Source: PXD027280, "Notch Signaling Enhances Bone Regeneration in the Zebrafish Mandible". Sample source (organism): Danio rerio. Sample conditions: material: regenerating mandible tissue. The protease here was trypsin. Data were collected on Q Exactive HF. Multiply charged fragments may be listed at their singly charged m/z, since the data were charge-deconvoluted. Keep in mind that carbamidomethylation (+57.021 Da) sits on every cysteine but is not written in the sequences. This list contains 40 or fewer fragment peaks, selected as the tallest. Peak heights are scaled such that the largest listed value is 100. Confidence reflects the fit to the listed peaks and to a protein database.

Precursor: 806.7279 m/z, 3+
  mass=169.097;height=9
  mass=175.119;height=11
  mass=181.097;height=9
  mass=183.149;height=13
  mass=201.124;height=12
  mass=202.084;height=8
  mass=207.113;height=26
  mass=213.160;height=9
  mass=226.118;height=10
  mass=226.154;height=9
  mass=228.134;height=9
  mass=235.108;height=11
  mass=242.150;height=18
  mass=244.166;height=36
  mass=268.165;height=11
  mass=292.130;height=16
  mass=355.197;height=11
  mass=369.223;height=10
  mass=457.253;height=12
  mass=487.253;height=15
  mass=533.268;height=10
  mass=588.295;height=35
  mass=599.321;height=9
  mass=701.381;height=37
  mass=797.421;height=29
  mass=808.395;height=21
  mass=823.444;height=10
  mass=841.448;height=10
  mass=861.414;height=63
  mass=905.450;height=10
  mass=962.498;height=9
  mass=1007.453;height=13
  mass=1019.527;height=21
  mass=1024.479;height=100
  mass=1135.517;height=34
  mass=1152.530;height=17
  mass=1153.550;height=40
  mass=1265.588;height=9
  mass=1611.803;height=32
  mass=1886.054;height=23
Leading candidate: AYGAGLLSSFGELQYCLTNEPK [0.99]
PTMs: only the fixed ones; Bond coverage: 11 of 21; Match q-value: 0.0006; Neutral mass: 2417.162 Da; Order not fixed by the main ion series: A1-Y2, A4-L6, L7-E12, N19-E20, P21-K22
Peaks accounted for:
mz,ion
244.166,y2
487.253,y4
588.295,y5
701.381,y6
861.414,y7
1024.479,y8
1152.530,y9
235.108,b2
292.130,b3
533.268,b6
1153.550,b12
226.154,y2-H2O
355.197,y3-H2O
1007.453,y8-NH3
1135.517,y9-NH3
207.113,a2
201.124,internal-LS
242.150,internal-LQ